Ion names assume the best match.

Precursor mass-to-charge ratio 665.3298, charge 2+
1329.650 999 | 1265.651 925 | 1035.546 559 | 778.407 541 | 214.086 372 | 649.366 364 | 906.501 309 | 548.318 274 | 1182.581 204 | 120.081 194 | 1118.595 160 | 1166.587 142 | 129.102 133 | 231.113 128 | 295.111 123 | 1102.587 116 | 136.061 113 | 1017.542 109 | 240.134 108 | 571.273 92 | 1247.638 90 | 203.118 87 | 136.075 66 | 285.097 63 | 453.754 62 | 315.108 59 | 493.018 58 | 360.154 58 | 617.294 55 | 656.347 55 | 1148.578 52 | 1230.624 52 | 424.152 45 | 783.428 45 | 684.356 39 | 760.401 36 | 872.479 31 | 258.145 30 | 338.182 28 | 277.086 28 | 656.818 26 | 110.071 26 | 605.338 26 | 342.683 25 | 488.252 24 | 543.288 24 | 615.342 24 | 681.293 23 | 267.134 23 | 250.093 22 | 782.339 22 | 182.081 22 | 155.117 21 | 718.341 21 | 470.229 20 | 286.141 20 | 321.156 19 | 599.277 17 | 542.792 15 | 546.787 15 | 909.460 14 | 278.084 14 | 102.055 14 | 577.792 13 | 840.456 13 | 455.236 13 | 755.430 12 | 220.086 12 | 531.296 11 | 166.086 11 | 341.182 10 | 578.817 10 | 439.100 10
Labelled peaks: prec+ 1329.650, y8+ 1035.546, y6+ 778.407, y5+ 649.366, y7+ 906.501, y4+ 548.318, y9+ 1182.581, immonium F 120.081, b2-CH4SO+ 231.113, b2+ 295.111, y8-H2O+ 1017.542, internal EK-H2O 240.134, immonium Y 136.075, y7++ 453.754, b3-CH4SO+ 360.154, b5-CH4SO+ 617.294, b9+ 1148.578, b3+ 424.152, y6-H2O+ 760.401, internal EK 258.145, y2+ 338.182, internal M[Oxidation]E 277.086, prec-NH3++ 656.818, b4-CH4SO+ 488.252, b5+ 681.293, b6+ 782.339, y1+ 182.081, b6-CH4SO+ 718.341, y2-NH3+ 321.156, immonium E 102.055, y4-NH3+ 531.296
Putative peptide: FM[Oxidation]EKETPLRY
Est. probability: 99%
Other contenders: none
Modified residues: oxidation on M2
Molecular formula: C60H92N14O18S
Monoisotopic mass: 1328.6435 Da
Matched intensity: 60%
Protein: Protein C-mannosyl-transferase DPY19L1 (DPY19L1, Q2PZI1)
Organism: Homo sapiens
Observed mass: 1328.645 Da

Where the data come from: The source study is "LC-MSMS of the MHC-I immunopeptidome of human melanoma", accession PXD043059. The biological source of the sample is Homo sapiens. Experimental condition: extract: MHC class I immunoprecipitated peptides. Digestion: none; peptides measured without protease treatment. The data come from orbitrap.